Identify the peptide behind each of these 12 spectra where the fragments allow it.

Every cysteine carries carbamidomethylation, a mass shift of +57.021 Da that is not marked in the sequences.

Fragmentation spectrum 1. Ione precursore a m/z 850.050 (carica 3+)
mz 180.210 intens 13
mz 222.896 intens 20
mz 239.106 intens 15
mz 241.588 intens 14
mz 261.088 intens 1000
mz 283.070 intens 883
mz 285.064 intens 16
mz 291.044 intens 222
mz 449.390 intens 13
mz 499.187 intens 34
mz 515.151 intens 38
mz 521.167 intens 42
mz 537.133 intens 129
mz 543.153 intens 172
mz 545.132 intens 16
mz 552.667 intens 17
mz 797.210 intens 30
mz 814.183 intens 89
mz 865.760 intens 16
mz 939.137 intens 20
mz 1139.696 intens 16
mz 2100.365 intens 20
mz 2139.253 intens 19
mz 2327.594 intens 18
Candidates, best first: none found

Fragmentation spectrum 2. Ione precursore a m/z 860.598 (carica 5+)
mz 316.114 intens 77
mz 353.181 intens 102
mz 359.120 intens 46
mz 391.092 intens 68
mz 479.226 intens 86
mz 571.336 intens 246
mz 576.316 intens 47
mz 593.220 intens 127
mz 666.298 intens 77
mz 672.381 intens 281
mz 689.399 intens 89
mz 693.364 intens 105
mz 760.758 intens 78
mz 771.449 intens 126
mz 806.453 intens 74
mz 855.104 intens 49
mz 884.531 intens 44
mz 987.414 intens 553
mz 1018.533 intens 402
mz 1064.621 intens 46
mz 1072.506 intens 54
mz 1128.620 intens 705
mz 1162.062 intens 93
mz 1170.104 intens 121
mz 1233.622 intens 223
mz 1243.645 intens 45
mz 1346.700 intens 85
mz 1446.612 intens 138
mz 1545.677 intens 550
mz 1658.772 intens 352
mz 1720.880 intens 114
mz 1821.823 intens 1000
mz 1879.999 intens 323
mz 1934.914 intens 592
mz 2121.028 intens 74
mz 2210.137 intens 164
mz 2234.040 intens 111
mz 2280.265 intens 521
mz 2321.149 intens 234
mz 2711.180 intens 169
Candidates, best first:
- GEESGNVQPVHEILVDCDSDALLYIVDSEKPMCHTGER (confidence 0.90)
Intensity explained: 46%
Cleavages seen: 10 of 37
Assigned peaks: 987.414 y8 | 666.298 y11²⁺ | 1446.612 y12 | 1545.677 y13 | 1658.772 y14 | 1821.823 y15 | 1934.914 y16 | 2234.040 y19 | 2711.180 y23 | 316.114 b3 | 391.092 internal DCD | 576.316 internal PVHEI | 689.399 internal PVHEIL

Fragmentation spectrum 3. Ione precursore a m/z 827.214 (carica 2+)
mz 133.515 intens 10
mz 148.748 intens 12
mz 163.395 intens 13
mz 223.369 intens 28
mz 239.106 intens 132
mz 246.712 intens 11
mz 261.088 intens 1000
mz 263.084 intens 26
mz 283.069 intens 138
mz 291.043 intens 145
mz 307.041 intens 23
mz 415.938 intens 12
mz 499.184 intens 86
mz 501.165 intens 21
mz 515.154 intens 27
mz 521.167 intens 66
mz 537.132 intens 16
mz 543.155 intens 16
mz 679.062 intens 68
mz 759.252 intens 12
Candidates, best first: unidentified

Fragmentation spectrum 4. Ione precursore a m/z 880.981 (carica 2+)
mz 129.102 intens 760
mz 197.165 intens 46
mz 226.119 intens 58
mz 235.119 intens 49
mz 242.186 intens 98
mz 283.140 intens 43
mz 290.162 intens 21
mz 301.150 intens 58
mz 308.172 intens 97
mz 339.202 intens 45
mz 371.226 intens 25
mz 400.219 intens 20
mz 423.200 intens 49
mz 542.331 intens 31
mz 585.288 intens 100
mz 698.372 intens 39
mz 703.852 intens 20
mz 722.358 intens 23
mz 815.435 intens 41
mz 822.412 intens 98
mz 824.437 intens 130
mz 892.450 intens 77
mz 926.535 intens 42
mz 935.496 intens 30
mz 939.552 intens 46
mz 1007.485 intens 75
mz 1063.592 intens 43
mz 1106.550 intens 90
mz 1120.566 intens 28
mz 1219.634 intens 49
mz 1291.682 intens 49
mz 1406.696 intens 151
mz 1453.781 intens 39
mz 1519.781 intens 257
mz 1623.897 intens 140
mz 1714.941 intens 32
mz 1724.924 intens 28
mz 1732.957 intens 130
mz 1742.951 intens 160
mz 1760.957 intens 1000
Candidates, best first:
- KISFERSGGIGGFHIR (confidence 0.55)
Assigned peaks: 1519.781 y14 | 242.186 b2 | 1760.957 parent

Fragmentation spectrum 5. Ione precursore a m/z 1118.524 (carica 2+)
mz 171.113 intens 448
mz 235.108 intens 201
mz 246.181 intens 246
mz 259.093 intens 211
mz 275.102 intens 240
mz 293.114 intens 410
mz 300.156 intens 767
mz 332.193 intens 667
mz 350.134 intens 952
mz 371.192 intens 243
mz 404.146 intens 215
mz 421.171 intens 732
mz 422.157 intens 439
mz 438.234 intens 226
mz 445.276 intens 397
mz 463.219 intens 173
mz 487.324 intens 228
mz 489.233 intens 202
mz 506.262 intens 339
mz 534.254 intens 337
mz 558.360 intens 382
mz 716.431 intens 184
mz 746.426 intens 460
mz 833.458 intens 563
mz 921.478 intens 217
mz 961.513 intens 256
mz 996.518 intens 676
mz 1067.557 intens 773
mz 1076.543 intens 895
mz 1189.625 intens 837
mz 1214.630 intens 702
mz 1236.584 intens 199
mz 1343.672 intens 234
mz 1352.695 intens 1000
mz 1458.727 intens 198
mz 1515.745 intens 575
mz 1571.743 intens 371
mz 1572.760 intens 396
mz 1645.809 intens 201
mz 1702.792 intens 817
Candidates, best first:
- YADALMNNEFAYSGMLLGQK (confidence 0.99)
Intensity explained: 57%
Cleavages seen: 14 of 19
Assigned peaks: 332.193 y3 | 445.276 y4 | 558.360 y5 | 746.426 y7 | 833.458 y8 | 996.518 y9 | 1067.557 y10 | 1214.630 y11 | 1343.672 y12 | 1571.743 y14 | 1702.792 y15 | 235.108 b2 | 350.134 b3 | 421.171 b4 | 534.254 b5 | 506.262 a5 | 171.113 internal LG | 300.156 internal DAL | 371.192 internal ADAL

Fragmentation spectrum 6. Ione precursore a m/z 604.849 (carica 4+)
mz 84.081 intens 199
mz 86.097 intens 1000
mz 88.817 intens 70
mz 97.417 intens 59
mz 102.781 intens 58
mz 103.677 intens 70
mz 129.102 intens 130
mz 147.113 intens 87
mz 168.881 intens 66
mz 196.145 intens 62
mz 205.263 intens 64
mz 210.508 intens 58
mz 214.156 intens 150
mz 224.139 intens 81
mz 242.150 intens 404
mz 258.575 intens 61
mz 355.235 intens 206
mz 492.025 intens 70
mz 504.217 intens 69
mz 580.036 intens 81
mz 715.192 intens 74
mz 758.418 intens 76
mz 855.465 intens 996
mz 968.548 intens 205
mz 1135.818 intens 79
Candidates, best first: not identified

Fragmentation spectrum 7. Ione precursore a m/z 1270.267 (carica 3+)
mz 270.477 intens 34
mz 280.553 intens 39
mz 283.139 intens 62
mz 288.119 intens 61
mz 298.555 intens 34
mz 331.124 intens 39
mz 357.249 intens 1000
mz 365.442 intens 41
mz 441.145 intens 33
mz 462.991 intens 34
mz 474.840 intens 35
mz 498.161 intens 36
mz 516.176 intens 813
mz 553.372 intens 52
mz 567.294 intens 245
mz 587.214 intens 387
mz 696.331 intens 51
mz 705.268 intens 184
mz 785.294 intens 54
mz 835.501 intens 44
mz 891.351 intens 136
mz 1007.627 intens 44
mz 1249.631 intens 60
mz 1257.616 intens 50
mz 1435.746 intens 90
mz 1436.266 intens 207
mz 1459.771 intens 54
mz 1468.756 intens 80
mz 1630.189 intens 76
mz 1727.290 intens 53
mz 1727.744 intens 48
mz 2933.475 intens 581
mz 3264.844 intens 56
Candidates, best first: unidentified

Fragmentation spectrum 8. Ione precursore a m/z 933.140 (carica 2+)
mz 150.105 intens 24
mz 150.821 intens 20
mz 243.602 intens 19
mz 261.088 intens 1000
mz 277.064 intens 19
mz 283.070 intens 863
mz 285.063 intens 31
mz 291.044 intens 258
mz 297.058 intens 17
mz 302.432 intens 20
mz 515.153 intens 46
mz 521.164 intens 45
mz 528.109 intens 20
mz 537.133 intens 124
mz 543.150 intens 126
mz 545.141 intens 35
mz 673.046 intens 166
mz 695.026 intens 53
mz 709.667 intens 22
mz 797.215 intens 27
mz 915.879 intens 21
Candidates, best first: unassigned

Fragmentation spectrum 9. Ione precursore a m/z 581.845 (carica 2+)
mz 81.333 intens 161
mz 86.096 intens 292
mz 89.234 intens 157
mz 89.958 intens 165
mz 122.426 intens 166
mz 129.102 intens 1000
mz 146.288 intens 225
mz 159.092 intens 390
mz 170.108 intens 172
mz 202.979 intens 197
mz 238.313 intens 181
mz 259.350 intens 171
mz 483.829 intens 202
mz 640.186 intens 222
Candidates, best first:
- KIAAGLSKLFD (confidence 0.60)
Assigned peaks: 86.096 immonium L/I

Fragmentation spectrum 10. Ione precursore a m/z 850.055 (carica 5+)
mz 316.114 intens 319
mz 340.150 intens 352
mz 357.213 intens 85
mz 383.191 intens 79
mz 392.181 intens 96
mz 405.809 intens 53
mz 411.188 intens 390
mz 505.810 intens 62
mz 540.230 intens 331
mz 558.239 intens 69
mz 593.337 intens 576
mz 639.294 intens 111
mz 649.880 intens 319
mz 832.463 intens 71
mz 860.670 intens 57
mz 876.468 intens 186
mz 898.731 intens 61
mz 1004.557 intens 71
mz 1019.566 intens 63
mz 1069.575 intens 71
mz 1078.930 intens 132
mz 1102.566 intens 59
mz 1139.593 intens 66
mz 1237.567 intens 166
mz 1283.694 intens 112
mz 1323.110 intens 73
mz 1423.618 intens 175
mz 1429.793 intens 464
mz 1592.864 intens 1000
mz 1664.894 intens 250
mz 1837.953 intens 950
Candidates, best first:
- EIDAEVGVSLPISKKPYPVSEGISSAYMIPDRVIGTSGRK (confidence 0.60)
Assigned peaks: 593.337 y11²⁺ | 649.880 y12²⁺ | 1429.793 y13 | 1592.864 y14 | 1837.953 y17 | 558.239 b5 | 832.463 b16²⁺ | 1664.894 y31-H2O²⁺ | 340.150 b3-H2O | 411.188 b4-H2O | 540.230 b5-H2O | 639.294 b6-H2O | 1139.593 b22-H2O²⁺ | 316.114 internal DAE | 357.213 internal GVSL

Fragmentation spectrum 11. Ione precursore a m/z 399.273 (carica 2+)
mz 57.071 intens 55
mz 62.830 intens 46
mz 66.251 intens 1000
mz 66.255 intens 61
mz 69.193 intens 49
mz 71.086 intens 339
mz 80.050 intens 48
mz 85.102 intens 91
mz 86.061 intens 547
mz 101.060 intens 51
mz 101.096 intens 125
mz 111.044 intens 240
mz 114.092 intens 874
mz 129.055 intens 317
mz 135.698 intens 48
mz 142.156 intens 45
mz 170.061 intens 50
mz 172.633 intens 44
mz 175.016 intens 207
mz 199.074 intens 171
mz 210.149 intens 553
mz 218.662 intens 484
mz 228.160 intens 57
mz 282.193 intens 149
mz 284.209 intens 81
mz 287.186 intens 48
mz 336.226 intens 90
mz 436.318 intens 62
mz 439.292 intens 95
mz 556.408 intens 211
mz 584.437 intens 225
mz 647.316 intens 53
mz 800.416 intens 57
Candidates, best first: no confident match

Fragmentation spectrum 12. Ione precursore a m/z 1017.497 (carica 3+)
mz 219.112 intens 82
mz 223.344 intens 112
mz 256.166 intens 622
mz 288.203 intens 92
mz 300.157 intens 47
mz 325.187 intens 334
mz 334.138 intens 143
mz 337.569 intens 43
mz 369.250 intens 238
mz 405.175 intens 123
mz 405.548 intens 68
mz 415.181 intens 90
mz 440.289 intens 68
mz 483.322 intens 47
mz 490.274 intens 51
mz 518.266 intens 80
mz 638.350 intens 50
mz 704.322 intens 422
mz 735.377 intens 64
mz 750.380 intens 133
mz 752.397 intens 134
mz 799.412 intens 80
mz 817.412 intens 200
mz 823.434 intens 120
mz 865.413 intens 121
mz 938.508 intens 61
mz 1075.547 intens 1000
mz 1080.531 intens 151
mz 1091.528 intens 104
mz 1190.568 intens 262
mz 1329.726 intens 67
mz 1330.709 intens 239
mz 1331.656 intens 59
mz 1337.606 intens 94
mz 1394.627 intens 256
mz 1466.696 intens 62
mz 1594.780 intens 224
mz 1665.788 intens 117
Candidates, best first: unknown

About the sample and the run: Species of origin: Nitrososphaera viennensis EN76. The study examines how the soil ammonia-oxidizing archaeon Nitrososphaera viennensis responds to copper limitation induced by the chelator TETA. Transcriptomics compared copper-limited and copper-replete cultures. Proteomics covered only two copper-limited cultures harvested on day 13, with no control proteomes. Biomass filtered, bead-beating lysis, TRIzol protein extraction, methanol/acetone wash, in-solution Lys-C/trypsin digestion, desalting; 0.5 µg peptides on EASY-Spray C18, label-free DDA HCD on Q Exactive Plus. Protein digestion was performed with trypsin. Data acquired on Q Exactive Plus. The peak lists were processed by MaxQuant, which moves fragments of known charge to their 1+ m/z.